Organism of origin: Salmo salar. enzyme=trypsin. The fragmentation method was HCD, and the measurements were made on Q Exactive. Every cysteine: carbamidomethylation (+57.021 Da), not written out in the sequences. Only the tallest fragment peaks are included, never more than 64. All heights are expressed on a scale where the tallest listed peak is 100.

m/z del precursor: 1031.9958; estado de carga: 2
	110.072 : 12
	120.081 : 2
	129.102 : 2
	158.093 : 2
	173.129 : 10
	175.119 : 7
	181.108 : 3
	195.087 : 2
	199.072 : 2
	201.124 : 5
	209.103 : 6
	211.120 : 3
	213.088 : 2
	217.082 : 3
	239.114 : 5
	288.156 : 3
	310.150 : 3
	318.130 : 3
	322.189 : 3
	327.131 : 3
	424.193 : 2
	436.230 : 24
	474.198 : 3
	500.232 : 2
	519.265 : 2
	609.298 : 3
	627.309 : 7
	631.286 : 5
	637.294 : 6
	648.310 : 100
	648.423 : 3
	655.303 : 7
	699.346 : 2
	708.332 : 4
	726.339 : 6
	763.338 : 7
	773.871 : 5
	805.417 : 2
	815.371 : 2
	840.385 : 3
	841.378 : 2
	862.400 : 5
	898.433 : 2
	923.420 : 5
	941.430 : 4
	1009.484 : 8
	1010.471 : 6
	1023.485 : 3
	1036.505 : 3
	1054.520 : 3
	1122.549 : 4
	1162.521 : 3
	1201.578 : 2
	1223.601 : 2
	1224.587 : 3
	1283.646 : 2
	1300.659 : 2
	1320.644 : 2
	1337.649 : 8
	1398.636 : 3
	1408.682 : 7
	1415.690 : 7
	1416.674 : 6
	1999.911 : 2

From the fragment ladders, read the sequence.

The neutral mass calculated from the precursor m/z 1031.9958 and charge 2+ is 2061.977 Da.

y ladder (C-terminus first), start = water + proton (19.018):
y1 175.119: +156.101 = R
y2 322.189: +147.070 = F
y3 436.230: +114.041 = N
y5 648.310: +212.080 = maybe D + P; order not shown
y6 763.338: +115.028 = D
y7 862.400: +99.062 = V
y8 1009.484: +147.084 = F
y9 1122.549: +113.065 = L/I
y10 1223.601: +101.052 = T
y11 1337.649: +114.048 = N
y12 1408.682: +71.033 = A
Going from the last y ion to the whole peptide (MH+): 654.30 = a gap, not read here

From the N-terminus, the b series, with one proton (1.007) as its origin:
b2 201.124: +200.117 = maybe L/I + S, or T + V; order not shown
b3 288.156: +87.032 = S
b(n) 655.303: +367.147 = a gap, not read here
b(n) 726.339: +71.036 = A
b(n) 840.385: +114.046 = N
b(n) 941.430: +101.045 = T
b(n) 1054.520: +113.090 = L/I
b(n) 1201.578: +147.058 = F
b(n) 1300.659: +99.081 = V
b(n) 1415.690: +115.031 = D

From these steps alone: [200.117 Da]S[367.147 Da]ANTLFVD[212.080 Da]NFR. Any L could be I.

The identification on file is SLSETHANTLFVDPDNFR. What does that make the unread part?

Gap 200.117 -> SL (200.116)
Gap 367.147 -> ETH (367.149)
Gap 212.080 -> PD (212.080)
Total: 2061.976 Da calculated, 2061.977 Da from the precursor.

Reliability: 99%
Annotation:
| m/z | ion |
|---|---|
| 110.072 | immonium H |
| 120.081 | immonium F |
| 158.093 | y1-NH3 |
| 173.129 | a2 |
| 175.119 | y1 |
| 181.108 | int. HA-CO |
| 199.072 | int. SE-H2O |
| 201.124 | b2 |
| 209.103 | int. HA |
| 211.120 | int. TH-CO |
| 213.088 | int. DP |
| 217.082 | int. SE |
| 239.114 | int. TH |
| 288.156 | b3 |
| 310.150 | int. THA |
| 318.130 | int. SET |
| 322.189 | y2 |
| 327.131 | int. PDN |
| 424.193 | int. THAN |
| 436.230 | y3 |
| 474.198 | int. PDNF |
| 500.232 | b5-H2O |
| 627.309 | a6 |
| 631.286 | y5-NH3 |
| 637.294 | b6-H2O |
| 648.310 | y5 |
| 655.303 | b6 |
| 699.346 | b13-H2O 2+ |
| 708.332 | b13 2+ |
| 726.339 | b7 |
| 763.338 | y6 |
| 840.385 | b8 |
| 862.400 | y7 |
| 923.420 | b9-H2O |
| 941.430 | b9 |
| 1009.484 | y8 |
| 1023.485 | precursor-NH3 2+ |
| 1036.505 | b10-H2O |
| 1054.520 | b10 |
| 1122.549 | y9 |
| 1201.578 | b11 |
| 1223.601 | y10 |
| 1283.646 | b12-NH3 |
| 1300.659 | b12 |
| 1320.644 | y11-NH3 |
| 1337.649 | y11 |
| 1398.636 | b13-NH3 |
| 1408.682 | y12 |
| 1415.690 | b13 |